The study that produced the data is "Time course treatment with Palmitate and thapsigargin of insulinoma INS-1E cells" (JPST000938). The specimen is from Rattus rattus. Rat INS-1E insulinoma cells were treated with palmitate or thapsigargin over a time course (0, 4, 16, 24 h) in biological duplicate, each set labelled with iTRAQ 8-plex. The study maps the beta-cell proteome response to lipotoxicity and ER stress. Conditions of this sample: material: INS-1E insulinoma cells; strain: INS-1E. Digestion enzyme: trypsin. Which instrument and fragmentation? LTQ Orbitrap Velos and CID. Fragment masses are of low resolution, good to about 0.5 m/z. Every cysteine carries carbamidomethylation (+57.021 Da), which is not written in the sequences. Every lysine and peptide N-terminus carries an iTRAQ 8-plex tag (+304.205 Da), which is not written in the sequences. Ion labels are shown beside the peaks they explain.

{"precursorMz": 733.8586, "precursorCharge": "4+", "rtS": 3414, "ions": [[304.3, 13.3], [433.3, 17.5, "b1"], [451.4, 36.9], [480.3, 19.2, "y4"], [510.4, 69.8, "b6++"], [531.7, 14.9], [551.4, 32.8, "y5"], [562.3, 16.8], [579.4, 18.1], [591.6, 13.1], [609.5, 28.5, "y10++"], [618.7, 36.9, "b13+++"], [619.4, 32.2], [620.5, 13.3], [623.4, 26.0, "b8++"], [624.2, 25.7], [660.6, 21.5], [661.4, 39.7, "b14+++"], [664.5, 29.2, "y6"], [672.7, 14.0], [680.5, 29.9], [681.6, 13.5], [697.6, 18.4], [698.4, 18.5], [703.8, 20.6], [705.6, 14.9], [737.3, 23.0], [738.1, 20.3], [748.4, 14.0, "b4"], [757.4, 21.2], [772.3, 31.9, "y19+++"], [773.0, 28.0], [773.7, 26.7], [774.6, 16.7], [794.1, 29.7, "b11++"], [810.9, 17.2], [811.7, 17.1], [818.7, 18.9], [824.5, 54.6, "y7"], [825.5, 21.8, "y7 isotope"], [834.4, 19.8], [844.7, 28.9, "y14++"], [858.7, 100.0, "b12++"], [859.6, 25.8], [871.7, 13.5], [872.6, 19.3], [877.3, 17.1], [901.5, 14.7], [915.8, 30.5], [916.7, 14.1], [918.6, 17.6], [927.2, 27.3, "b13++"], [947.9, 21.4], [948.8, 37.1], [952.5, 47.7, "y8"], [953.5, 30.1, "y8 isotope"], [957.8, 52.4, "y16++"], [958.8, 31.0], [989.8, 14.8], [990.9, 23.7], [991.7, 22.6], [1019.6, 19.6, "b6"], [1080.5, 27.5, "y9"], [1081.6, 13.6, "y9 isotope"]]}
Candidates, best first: {"QGEERDPEVELEHQQCLAAFSR": "99%"}
Elemental formula: C116[13C]7H194N37[15N]O43S | Calculated mass: 2931.4088 Da | Backbone bonds with an ion: 13 of 21 | Protein: N-alpha-acetyltransferase 35, NatC auxiliary subunit (Naa35, Q6DKG0) | Residues the ladder does not order: G2-E3, R5-D6, P7-E8, V9-L11, A19-R22